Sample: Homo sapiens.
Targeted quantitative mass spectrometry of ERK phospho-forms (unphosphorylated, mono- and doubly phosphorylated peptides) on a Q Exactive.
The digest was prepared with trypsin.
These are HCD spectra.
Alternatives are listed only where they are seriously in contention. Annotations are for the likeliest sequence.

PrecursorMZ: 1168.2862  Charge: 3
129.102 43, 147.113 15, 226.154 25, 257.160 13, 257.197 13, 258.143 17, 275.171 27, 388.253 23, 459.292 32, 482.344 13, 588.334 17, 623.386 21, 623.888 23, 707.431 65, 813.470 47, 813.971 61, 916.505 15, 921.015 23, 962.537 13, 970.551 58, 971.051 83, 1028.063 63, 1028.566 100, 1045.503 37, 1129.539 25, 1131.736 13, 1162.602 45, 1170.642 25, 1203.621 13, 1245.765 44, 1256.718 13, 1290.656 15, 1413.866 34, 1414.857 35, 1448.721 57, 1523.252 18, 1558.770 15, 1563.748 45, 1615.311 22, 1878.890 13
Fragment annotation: 129.102 y1-18, 147.113 y1, 226.154 b2, 257.160 y2-18, 257.197 KK internal, 258.143 y2-17, 275.171 y2, 388.253 y3, 459.292 y4, 482.344 b4, 588.334 y5, 623.386 b11^2, 623.888 b11^2 M+1, 707.431 b13^2, 813.470 b15^2, 813.971 b15^2 M+1, 916.505 y8, 921.015 b18^2, 970.551 b19^2, 971.051 b19^2 M+1, 1028.063 b20^2, 1028.566 b20^2 M+1, 1045.503 y21^2, 1129.539 y23^2, 1162.602 precursor-17^3, 1203.621 y11, 1245.765 b11, 1290.656 y12, 1413.866 b13, 1414.857 b13 M+1, 1448.721 y14, 1563.748 y15
Candidate peptides: {"PKKKPTPIQLNPAPDGSAVN(deam)GTSSAETNLEALQK": "99%"}
Modifications: deamidation on N20 | Chemical formula: C151H252N42O53 | Intensity explained: 90% | Backbone bonds with an ion: 16 of 33 | Protein: Dual specificity mitogen-activated protein kinase kinase 1 (MAP2K1, Q02750) | Species: Homo sapiens | Order not fixed by the main ion series: P1-K2, P5-N11, P12-A13, P14-D15, G16-A18, G21-T22, S24-E26, T27-L29